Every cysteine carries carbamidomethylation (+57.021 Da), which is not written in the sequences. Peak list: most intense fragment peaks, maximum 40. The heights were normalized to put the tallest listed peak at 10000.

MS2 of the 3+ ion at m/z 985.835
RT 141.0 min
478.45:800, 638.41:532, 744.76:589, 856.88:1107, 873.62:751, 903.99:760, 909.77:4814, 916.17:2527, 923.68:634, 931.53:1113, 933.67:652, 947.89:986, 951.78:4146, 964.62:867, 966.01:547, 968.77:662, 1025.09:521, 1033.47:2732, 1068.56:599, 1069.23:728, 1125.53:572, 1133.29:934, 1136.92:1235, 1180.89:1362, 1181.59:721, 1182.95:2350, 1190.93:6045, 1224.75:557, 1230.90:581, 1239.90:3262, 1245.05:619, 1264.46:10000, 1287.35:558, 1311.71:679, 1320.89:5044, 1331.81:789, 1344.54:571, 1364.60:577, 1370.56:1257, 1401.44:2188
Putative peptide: TDVLFDEAYATQIK(+8)QEMEDELPIIK(+8) (secure, 99%)
Modified residues: a heavy SILAC label on K14 and a heavy SILAC label on K25
Elemental formula: C119[13C]12H207N25[15N]4O45S
Monoisotopic mass: 2954.4806 Da
Bond coverage: 16 of 24
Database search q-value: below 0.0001
Marked peaks:
478.45 → y4
744.76 → y12++
856.88 → y14-H2O++ or y14-NH3++
916.17 → y15++
951.78 → y16++
964.62 → y8
1033.47 → y17++
1068.56 → y18++
1125.53 → b10
1133.29 → y19++
1181.59 → y20-H2O++
1182.95 → b20++
1190.93 → y20++
1224.75 → y10
1239.90 → b21++
1264.46 → y21++
1311.71 → y22-H2O++
1320.89 → y22++
1344.54 → b23++
1370.56 → y23++
1401.44 → b24++

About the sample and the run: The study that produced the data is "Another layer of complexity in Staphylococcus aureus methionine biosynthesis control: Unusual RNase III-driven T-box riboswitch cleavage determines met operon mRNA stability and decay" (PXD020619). Species sampled: Staphylococcus aureus subsp. aureus str. Newman. Enzymatic digestion was performed using trypsin. Fragmentation by CID. MS2 resolution: low (0.5 m/z tolerance).